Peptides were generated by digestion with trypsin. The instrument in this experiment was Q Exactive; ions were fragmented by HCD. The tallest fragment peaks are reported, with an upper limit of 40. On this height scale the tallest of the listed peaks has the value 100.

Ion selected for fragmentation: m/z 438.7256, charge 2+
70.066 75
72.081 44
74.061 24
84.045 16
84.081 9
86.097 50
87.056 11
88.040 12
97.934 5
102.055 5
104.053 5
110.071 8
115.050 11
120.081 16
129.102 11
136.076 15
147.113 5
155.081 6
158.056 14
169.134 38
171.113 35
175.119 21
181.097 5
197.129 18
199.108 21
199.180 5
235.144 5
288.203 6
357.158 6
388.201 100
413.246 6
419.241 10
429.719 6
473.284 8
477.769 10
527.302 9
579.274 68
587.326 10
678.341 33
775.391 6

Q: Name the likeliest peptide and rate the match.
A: TPVC(cam)MLR
Conf.: confident

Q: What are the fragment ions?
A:
175.119,y1 +R
288.203,y2 +L
419.241,y3 +M
579.274,y4 +C(cam)
678.341,y5 +V
775.391,y6 +P
388.201,y6 2+
199.108,b2 +TP
181.097,b2-H2O
74.061,a1
171.113,a2
429.719,prec-H2O 2+
169.134,int PV-CO
197.129,int PV
357.158,int PVC(cam)
70.066,immonium P
72.081,immonium V
86.097,immonium L/I
104.053,immonium M

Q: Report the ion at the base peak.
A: At m/z 388.201: y6 2+, corresponding to the last 6 residues (PVCMLR), charge 2+.

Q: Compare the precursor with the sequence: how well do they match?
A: The mass error is +1.0 ppm, as the calculated m/z is 438.7251.

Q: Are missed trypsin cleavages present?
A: Zero missed sites.